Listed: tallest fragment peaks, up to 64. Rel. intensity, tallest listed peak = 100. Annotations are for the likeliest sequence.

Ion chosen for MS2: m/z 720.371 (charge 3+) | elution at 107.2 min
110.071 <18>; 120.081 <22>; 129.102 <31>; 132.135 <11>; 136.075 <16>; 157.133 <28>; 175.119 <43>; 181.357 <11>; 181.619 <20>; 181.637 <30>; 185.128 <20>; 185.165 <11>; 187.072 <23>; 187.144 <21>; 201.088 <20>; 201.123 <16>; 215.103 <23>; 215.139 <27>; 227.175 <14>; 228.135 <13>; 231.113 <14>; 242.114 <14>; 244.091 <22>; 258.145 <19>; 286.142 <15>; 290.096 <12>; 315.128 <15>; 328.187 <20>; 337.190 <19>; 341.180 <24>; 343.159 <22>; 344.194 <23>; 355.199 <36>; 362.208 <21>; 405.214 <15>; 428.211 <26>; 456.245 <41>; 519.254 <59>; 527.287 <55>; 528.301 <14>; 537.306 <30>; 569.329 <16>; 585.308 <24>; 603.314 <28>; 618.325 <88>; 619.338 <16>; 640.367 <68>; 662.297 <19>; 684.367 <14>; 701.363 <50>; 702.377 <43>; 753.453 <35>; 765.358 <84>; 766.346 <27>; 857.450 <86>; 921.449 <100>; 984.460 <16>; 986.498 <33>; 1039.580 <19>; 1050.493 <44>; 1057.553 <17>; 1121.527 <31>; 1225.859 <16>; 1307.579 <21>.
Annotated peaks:
921.449  y8
618.325  y5
857.450  y16-H2O^2+
765.358  y6
640.367  b7
519.254  y4
527.287  b6
701.363  y6-CH4SO
1050.493  y9
175.119  y1
753.453  b8
986.498  y9-CH4SO
1121.527  y10
157.133  a2
428.211  b5
187.072  int. AD
215.103  int. VD
244.091  int. ADG
1307.579  y12
201.088  int. AE
328.187  int. IVD
185.128  b2
315.128  int. ADGA
405.214  y3
286.142  int. VDA
227.175  int. LI
228.135  int. GAV
Candidates:
1) LADGAVLIVDAAEGVM(ox)VNTER [0.99]
Modified residues: oxidation on M16
Chemical formula: C91H155N25O33S
Explained intensity: 57%
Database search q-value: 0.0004
Residues whose order the peaks leave open: L1-A2, D3-A5, D10-A11, G14-V15, T19-E20

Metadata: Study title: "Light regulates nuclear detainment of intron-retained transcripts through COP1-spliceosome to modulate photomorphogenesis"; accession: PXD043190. Source organism: Arabidopsis thaliana. Conditions of this sample: genotype: DCS3 overexpression (HA tag); treatment: immunoprecipitation bait DCS3 (HA tag). Cleaved with trypsin. Run on Orbitrap Fusion, fragmented with HCD.